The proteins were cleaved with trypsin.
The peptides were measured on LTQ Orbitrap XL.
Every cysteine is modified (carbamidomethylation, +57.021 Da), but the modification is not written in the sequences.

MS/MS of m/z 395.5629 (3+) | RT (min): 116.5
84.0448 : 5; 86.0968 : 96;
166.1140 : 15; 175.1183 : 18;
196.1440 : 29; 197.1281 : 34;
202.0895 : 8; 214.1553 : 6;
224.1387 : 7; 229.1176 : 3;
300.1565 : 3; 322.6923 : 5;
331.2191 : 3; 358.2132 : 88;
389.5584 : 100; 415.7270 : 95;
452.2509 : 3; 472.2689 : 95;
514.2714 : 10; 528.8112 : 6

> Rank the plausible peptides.
QLLDALAERR
Conf.: almost certain, 99%

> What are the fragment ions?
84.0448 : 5 immonium E-H2O; 86.0968 : 96 immonium L/I;
166.1140 : 15 y2++; 175.1183 : 18 y1;
196.1440 : 29 n/a; 197.1281 : 34 n/a;
202.0895 : 8 n/a; 214.1553 : 6 a2;
224.1387 : 7 b2-H2O; 229.1176 : 3 LD internal;
300.1565 : 3 LDA internal; 322.6923 : 5 y5++;
331.2191 : 3 y2; 358.2132 : 88 y6++;
389.5584 : 100 prec-H2O+++; 415.7270 : 95 y7++;
452.2509 : 3 b4-H2O; 472.2689 : 95 y8++;
514.2714 : 10 y4-NH3; 528.8112 : 6 y9++

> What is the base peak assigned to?
The peak at m/z 389.5584 belongs to prec-H2O+++, i.e. the whole peptide after loss of water.